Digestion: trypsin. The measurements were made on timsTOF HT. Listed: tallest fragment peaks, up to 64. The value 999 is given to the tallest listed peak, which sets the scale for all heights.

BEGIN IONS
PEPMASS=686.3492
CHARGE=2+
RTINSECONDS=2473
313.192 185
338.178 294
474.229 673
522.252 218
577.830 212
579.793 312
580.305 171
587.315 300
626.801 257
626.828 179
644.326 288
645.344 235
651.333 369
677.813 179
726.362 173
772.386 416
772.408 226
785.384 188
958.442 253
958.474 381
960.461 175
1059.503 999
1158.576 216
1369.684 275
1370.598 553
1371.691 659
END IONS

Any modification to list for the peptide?
No.

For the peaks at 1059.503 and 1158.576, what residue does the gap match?
Between the peaks lies a gap of 99.073, matching valine (V), for which the residue mass is 99.068.

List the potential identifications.
NVVTGEQGLPSDR
Match probability: 99%
Other contenders: n/a

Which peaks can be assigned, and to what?
313.19: b3
474.23: y4
579.79: y11++
587.32: y5
644.33: y6
772.39: y7
785.38: b8
958.47: y9
1059.50: y10
1158.58: y11
1371.69: precursor

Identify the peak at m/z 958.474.
m/z: 958.474 | Ion: y9 | Description: the last 9 residues (GEQGLPSDR), charge 1+

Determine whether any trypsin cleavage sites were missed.
Missed sites: 0.

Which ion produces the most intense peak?
The ion y10 gives the peak at m/z 1059.503; it corresponds to the last 10 residues (TGEQGLPSDR), charge 1+.

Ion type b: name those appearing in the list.
b3 and b8.